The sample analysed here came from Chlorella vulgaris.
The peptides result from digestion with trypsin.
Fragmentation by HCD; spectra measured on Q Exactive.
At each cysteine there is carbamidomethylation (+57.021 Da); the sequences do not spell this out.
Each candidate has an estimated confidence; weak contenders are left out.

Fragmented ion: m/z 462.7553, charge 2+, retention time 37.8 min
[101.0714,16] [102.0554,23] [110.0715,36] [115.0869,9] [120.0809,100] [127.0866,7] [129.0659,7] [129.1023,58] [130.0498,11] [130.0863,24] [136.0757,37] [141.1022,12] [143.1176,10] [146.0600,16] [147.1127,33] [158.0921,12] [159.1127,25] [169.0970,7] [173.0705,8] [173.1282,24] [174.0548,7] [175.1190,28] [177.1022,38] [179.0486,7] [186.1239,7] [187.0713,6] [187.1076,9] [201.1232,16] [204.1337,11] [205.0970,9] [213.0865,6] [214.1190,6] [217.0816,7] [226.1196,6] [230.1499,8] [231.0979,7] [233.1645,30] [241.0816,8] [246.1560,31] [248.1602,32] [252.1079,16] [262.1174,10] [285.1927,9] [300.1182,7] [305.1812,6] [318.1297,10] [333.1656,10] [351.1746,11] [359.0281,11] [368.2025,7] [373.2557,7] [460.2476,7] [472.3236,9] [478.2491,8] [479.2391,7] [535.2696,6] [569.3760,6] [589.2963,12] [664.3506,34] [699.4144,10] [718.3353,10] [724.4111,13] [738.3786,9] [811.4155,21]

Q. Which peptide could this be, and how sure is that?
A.
1. IFSETVTK (confidence 0.98)

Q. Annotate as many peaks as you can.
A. 102.0554 -> immonium E | 120.0809 -> immonium F | 129.1023 -> y1-H2O+ | 130.0863 -> y1-NH3+ | 147.1127 -> y1+ | 230.1499 -> y2-H2O+ | 233.1645 -> a2+ | 248.1602 -> y2+ | 300.1182 -> internal SET-H2O | 318.1297 -> internal SET | 664.3506 -> y6+ | 811.4155 -> y7+

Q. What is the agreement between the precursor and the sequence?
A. With a calculated m/z of 462.7555, the error comes to -0.4 ppm.

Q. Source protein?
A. Thioredoxin reductase (D9Q98_006381, A0A9D4YV07), residues 86 to 93.

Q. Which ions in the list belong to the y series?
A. y1, y2, y6 and y7.